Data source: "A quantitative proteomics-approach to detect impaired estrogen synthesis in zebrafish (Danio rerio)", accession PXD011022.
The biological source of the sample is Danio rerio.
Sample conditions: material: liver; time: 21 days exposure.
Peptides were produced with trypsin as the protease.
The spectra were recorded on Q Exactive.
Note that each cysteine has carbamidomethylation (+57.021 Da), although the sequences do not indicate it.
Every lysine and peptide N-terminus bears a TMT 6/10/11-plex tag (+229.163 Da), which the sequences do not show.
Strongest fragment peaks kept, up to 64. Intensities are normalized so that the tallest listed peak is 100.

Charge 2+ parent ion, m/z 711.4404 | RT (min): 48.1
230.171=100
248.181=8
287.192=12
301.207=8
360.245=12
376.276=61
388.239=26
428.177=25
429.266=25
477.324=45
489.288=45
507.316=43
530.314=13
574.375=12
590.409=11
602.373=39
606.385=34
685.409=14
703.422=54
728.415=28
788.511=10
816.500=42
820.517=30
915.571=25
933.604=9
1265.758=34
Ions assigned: {"cleaved tag": 230.171, "b1": 287.192, "y1": 376.276, "b2": 388.239, "b3": 489.288, "y2": 507.316, "a4": 574.375, "b4": 602.373, "y3": 606.385, "b5-H2O": 685.409, "b5": 703.422, "a6": 788.511, "b6": 816.500, "y5": 820.517, "b7": 915.571, "y6": 933.604}
Ranking:
  GTTITLVMK, firm
Calculated monoisotopic mass: 1420.8729 Da
Share of listed intensity explained: 73%
Backbone bonds with an ion: 8 of 8
Protein: Endoplasmin (hsp90b1, Q7T3L3)
Position in protein: 244-252
Neutral mass: 1420.866 Da